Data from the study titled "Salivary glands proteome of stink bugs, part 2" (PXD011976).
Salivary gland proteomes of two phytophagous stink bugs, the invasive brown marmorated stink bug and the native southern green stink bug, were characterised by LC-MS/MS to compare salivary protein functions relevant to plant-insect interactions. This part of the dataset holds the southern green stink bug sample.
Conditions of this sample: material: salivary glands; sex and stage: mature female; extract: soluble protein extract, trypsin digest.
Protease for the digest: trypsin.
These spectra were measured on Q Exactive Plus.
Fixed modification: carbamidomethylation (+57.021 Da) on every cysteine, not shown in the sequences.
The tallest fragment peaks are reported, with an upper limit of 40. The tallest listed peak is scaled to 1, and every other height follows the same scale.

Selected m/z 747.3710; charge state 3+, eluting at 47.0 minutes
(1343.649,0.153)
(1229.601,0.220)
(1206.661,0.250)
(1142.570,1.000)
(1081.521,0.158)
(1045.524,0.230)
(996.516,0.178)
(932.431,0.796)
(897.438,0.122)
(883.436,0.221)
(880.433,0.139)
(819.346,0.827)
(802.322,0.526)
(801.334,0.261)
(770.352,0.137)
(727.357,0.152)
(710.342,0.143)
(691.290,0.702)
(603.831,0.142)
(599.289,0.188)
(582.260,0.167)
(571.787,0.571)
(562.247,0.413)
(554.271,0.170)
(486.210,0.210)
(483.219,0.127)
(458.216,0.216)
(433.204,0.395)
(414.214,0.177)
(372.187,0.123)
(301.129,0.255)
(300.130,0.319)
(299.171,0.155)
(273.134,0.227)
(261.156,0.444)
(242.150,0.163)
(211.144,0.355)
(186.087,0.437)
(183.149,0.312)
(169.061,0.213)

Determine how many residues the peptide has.
It contains 20 residues.

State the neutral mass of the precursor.
Using (m/z − 1.00728) × 3, the mass is 2239.091 Da.

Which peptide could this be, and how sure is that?
GQNWLQGLNSPLIQEEGDNK [0.99]

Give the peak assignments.
169.061 b2-NH3; 183.149 internal-PL-CO; 186.087 b2; 211.144 internal-PL; 242.150 internal-LQ; 261.156 y2; 273.134 internal-NW-CO; 299.171 internal-LQG; 300.130 b3; 301.129 internal-NW; 372.187 internal-GLNS; 414.214 internal-NWL; 433.204 y4; 458.216 a4; 486.210 b4; 562.247 y5; 571.787 y10^2+; 599.289 b5; 691.290 y6; 727.357 b6; 801.334 y7-H2O; 802.322 y7-NH3; 819.346 y7; 880.433 b8-NH3; 932.431 y8; 1045.524 y9; 1142.570 y10; 1229.601 y11; 1343.649 y12

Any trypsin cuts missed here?
No site was missed.